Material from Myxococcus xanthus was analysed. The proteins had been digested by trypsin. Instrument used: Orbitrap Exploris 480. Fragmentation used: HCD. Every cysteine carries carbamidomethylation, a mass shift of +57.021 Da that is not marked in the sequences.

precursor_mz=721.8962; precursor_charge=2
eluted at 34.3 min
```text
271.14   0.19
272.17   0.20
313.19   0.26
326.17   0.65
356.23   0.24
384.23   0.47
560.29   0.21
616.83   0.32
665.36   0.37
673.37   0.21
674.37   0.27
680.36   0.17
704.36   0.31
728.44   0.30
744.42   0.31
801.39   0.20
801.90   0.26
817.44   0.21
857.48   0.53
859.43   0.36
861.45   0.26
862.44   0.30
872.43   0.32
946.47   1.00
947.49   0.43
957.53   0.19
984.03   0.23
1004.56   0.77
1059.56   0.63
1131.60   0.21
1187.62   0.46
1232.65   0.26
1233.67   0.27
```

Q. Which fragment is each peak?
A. 560.29 (y4); 673.37 (y5); 744.42 (y6); 859.43 (y7); 946.47 (y8); 1059.56 (y9); 1187.62 (y11); 313.19 (b4); 384.23 (b5); 356.23 (a5)

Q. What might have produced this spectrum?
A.
1. ALAGAISDAIQAWR: fairly confident

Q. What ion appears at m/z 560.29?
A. Identity of m/z 560.29: y4 - the last 4 residues (QAWR), charge 1+.

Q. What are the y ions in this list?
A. y4, y5, y6, y7, y8, y9 and y11.

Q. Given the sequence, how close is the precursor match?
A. +7.0 ppm, based on a calculated m/z of 721.8912.

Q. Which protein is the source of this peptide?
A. Metal-dependent carboxypeptidase (HNV28_25445, A0A7Y4ILT8), residues 103 to 116.